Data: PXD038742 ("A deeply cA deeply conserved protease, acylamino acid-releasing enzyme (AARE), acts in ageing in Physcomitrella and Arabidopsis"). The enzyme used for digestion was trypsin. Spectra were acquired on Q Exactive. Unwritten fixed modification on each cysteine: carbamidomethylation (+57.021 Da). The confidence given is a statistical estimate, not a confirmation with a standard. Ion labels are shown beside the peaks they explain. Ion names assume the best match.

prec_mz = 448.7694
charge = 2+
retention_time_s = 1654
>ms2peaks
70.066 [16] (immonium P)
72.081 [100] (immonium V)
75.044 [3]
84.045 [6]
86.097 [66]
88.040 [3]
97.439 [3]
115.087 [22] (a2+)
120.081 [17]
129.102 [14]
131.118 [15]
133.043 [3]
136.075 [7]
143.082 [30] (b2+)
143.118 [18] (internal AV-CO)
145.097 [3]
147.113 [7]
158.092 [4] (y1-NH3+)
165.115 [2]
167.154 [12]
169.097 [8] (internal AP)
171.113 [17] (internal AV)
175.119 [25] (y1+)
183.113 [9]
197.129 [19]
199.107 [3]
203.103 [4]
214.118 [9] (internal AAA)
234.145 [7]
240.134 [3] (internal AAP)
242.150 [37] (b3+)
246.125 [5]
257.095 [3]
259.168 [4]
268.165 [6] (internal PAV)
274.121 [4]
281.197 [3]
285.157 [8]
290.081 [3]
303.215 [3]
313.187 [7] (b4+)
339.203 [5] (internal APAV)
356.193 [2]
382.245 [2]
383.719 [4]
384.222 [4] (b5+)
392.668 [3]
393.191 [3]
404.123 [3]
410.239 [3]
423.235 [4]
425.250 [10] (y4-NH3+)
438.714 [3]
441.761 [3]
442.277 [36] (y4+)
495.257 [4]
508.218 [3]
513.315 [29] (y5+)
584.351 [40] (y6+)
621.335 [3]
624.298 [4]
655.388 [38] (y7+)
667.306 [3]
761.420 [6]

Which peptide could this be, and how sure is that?
#1 AAVAAAPAVR: almost certain, 99%

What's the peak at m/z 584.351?
The peak at m/z 584.351 belongs to y6+, i.e. the last 6 residues (AAPAVR), charge 1+.